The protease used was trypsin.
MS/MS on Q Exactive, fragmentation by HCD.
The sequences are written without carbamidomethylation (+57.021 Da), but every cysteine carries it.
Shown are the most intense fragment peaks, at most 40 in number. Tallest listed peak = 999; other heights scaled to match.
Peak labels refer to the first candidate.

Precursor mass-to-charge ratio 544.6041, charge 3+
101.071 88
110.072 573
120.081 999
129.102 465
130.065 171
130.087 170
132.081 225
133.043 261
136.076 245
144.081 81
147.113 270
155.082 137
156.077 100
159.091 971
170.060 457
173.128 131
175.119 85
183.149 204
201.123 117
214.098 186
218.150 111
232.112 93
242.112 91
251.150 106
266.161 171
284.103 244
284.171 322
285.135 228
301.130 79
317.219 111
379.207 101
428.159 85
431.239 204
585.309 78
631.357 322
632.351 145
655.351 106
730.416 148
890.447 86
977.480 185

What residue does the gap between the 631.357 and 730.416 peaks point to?
A gap of 99.059 fits valine (V), residue mass 99.068.

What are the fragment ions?
147.113 is y1 +K | 284.171 is y2 +H | 431.239 is y3 +F | 631.357 is y5 +SI | 730.416 is y6 +V | 890.447 is y7 +C | 977.480 is y8 +S | 301.130 is b2 +WN | 129.102 is y1-H2O | 130.087 is y1-NH3 | 266.161 is y2-H2O | 585.309 is y10-H2O++ | 284.103 is b2-NH3 | 428.159 is b4-NH3 | 155.082 is int. GP | 173.128 is int. LS-CO | 201.123 is int. LS | 242.112 is int. SGP | 285.135 is int. FH | 110.072 is Imm-H | 120.081 is Imm-F | 133.043 is Imm-C(cam) | 159.091 is Imm-W

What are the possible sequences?
WNSGPLSCVSIFHK (0.99)

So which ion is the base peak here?
At m/z 120.081 the ion is Imm-F, which denotes the immonium ion of phenylalanine.

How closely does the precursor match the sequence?
The expected m/z is 544.6048, making the error -1.3 ppm.

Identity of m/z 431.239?
The peak at m/z 431.239 is y3: the last 3 residues (FHK), charge 1+.

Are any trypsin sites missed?
None were missed.